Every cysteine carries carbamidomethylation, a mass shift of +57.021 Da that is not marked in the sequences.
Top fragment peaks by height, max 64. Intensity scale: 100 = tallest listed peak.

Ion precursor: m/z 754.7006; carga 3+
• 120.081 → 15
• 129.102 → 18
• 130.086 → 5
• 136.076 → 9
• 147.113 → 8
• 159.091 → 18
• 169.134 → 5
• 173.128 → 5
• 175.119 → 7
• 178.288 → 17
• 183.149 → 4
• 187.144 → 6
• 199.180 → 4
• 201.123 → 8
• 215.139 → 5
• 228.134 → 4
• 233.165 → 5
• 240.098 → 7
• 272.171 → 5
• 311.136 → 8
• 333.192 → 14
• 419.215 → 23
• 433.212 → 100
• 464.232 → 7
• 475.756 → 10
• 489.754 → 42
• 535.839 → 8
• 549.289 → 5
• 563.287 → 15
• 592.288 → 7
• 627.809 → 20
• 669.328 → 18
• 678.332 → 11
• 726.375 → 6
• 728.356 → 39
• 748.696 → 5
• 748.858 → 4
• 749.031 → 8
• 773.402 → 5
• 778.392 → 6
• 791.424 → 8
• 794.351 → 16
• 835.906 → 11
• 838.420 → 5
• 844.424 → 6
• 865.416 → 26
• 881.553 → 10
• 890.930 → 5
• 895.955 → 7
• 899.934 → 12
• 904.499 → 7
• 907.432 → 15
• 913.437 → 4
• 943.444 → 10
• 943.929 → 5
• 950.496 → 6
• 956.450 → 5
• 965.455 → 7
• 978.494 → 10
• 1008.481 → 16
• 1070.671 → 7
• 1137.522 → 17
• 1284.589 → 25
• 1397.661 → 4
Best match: LREEAEHLFETLSDQMWK (confidence 0.99)
Modifications: none
Monoisotopic mass: 2261.0787 Da
Matched intensity: 72%
Species: Mus musculus
Peaks accounted for: imm. F 120.081, y1-H2O 129.102, y1-NH3 130.086, y1 147.113, imm. W 159.091, LS-CO internal 173.128, TL-CO internal 187.144, LS internal 201.123, TL internal 215.139, y2 333.192, b7(2+) 433.212, y3 464.232, b8(2+) 489.754, b9(2+) 563.287, y4 592.288, b10(2+) 627.809, b11-H2O(2+) 669.328, b11(2+) 678.332, b6 728.356, precursor-H2O(3+) 748.696, precursor-H2O(3+) iso1 749.031, b13(2+) 778.392, y6 794.351, b14(2+) 835.906, b7 865.416, b15-H2O(2+) 890.930, b15(2+) 899.934, y7 907.432, b16-H2O(2+) 956.450, b16(2+) 965.455, b8 978.494, y8 1008.481, y9 1137.522, y10 1284.589

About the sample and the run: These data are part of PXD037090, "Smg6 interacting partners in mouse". Sample: Mus musculus. Experimental condition: material: chromatoid body from testis; genotype: control (Smg6 floxed, Ngn3-Cre negative); extract: DDX4 immunoprecipitation (chromatoid body isolation). Peptides were produced with trypsin as the protease. MS instrument: LTQ Orbitrap Elite | fragmentation: HCD.